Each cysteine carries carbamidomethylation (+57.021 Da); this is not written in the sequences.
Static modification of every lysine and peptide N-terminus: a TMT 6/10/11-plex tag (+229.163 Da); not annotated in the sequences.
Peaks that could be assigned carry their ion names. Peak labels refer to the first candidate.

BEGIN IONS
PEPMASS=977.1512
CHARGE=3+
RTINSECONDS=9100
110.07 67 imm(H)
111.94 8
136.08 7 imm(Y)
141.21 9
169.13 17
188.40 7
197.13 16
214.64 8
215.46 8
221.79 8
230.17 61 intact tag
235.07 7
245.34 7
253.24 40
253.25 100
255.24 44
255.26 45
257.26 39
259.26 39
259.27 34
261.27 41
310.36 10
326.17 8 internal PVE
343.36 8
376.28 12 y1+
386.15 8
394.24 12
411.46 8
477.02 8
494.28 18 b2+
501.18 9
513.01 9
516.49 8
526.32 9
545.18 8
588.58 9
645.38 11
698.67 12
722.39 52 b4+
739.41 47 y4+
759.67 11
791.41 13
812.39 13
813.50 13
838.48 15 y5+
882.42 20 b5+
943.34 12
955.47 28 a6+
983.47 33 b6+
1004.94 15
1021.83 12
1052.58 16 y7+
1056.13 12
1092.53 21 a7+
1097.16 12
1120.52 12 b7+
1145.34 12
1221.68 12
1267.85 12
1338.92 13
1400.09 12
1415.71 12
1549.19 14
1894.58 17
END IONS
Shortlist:
1) YTIDCTHPVEDGIM[+15.9949]DVVSFEK - 90%
Modified residues: oxidation on M14; Formula: C123[13C]8H203N27[15N]2O42S2; Calculated monoisotopic mass: 2928.4291 Da; Precursor error: +0.9 ppm; Matched intensity: 34%; Bond coverage: 9 of 20; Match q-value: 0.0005; Observed mass: 2928.432 Da; Order not shown by the fragments: Y1-T2, I3-D4, P8-M14, D15-V16, S18-E20

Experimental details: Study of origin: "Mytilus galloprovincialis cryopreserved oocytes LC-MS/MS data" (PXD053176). The sample was prepared from Mytilus galloprovincialis. The sample: material: oocytes; multiplexed conditions: seawater control, DMSO 1.5 M, ethylene glycol 1.5 M, each cryoprotectant with flash freezing or monitored slow freezing; fraction: 4. enzyme=trypsin. Tandem mass spectra were obtained on LTQ Orbitrap Elite.